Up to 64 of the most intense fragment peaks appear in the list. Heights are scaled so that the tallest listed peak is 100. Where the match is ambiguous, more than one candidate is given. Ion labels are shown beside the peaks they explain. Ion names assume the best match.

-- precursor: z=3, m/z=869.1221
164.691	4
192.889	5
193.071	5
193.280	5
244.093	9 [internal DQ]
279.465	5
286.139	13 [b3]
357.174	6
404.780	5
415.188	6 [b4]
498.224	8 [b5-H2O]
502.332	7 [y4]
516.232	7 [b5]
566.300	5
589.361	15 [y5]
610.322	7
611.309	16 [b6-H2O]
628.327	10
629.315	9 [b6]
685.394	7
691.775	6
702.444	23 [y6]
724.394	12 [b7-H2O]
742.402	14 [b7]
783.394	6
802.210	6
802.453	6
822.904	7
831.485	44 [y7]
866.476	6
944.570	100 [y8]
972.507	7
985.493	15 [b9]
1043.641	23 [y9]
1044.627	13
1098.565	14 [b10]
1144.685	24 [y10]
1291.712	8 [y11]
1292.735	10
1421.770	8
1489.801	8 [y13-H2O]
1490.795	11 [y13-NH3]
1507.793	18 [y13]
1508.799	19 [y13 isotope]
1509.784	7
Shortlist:
1. ADVQ(+0.98)TLLDQISEM(+15.99)TVIELSELLK: 98%
PTMs: deamidation on Q4 and oxidation on M13
Precursor error: -0.4 ppm
From protein: Large ribosomal subunit protein bL12 (rplL, A0A0D8FXJ3)
Taxon: Ferrimicrobium acidiphilum
Observed mass: 2604.344 Da
Residues the ladder does not order: A1-V3, D8-Q9, S11-E12, E20-K23

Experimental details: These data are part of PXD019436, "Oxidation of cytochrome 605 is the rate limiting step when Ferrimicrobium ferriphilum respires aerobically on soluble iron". Material from Ferrimicrobium acidiphilum DSM 19497 was analysed. Experimental condition: strain: DSM 19497; material: cells. The proteins had been digested by trypsin. Setup: Orbitrap Fusion, HCD.